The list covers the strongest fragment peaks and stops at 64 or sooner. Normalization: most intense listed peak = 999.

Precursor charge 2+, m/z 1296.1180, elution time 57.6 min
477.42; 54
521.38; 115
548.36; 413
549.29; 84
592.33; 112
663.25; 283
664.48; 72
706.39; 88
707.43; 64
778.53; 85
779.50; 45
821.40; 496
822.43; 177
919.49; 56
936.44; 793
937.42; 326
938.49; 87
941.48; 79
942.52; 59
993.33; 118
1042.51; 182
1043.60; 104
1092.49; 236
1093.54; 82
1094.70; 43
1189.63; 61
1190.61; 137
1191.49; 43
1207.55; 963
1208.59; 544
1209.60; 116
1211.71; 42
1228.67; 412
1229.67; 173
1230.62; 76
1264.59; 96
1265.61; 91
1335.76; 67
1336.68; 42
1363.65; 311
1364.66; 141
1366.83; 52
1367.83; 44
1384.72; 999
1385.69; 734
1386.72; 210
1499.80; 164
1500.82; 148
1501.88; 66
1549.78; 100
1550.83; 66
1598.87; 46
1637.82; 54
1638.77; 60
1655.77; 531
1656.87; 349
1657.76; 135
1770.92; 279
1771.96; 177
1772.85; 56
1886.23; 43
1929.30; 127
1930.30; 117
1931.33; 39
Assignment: [TMT6plex]-QYANDN[Deamidated]GVDGVWTYDDATK[TMT6plex] (near certain)
Mods: a TMT 6/10/11-plex tag on the N-terminus, deamidation on N6 and a TMT 6/10/11-plex tag on K19; Theoretical neutral mass: 2590.2229 Da; Mass error: -0.6 ppm; Matched intensity: 89%; Backbone bonds with an ion: 16 of 18; Protein match: Immunoglobulin G-binding protein G (spg, P06654); Protein's organism: Streptococcus sp.; Observed mass: 2590.221 Da
Matched peaks: {"y2": 477.42, "b2": 521.38, "y3": 548.36, "y3 iso1": 549.29, "b3": 592.33, "y4": 663.25, "b4": 706.39, "y5": 778.53, "y5 iso1": 779.50, "b5": 821.40, "b5 iso1": 822.43, "b6-NH3": 919.49, "b6": 936.44, "b6 iso1": 937.42, "y6": 941.48, "y6 iso1": 942.52, "b7": 993.33, "y7": 1042.51, "y7 iso1": 1043.60, "b8": 1092.49, "b8 iso1": 1093.54, "b9-H2O": 1189.63, "b9-NH3": 1190.61, "b9-NH3 iso1": 1191.49, "b9": 1207.55, "b9 iso1": 1208.59, "y8-NH3": 1211.71, "y8": 1228.67, "y8 iso1": 1229.67, "b10": 1264.59, "b10 iso1": 1265.61, "a11": 1335.76, "b11": 1363.65, "b11 iso1": 1364.66, "y10-H2O": 1366.83, "y10-H2O iso1": 1367.83, "y10": 1384.72, "y10 iso1": 1385.69, "y11": 1499.80, "y11 iso1": 1500.82, "b12": 1549.78, "b12 iso1": 1550.83, "y12": 1598.87, "y13-H2O": 1637.82, "y13-NH3": 1638.77, "y13": 1655.77, "y13 iso1": 1656.87, "y14": 1770.92, "y14 iso1": 1771.96}

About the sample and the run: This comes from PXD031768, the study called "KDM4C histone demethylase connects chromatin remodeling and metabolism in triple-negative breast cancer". The sample originates from Homo sapiens. The study asks how the histone demethylase KDM4C drives growth of KDM4C-amplified basal/triple-negative breast cancer, linking histone H3 tail clipping by cathepsin L to redox metabolism. KDM4C chromatin immunoprecipitation on magnetic beads, on-bead trypsin digestion, C18 cleanup, TMT-10plex labelling, high-pH reversed-phase fractionation, Dionex Ultimate 3000 UHPLC with LTQ Orbitrap Velos. The sample: extract: KDM4C chromatin immunoprecipitation (RIME). The proteins had been digested by trypsin. Instrument: LTQ Orbitrap Velos, CID. Fragments were measured at unit resolution, so match them within 0.5 m/z.